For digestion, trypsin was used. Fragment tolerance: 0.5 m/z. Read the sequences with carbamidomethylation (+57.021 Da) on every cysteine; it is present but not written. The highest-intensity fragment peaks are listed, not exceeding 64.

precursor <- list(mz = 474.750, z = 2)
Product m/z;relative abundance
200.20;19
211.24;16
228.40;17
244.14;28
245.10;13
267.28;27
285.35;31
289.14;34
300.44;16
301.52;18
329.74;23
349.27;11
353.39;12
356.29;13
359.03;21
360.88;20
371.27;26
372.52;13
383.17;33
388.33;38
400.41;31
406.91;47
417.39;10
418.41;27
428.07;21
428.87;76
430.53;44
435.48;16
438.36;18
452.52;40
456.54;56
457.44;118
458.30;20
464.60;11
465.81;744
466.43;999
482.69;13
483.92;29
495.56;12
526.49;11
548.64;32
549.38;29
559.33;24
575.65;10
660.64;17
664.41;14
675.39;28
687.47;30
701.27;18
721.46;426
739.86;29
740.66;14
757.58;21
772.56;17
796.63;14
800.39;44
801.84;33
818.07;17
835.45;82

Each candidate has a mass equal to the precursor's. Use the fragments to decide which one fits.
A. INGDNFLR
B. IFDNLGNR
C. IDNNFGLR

Chosen: A (INGDNFLR). b and y ion matches: 10 for A, 4 for B and 4 for C.

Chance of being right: 95%
Interpreted peaks: prec-18(2+) (465.81), y6 (721.46), y7 (835.45), b4-17 (383.17), b4 (400.41), b3 (285.35), y4 (549.38), b3-18 (267.28)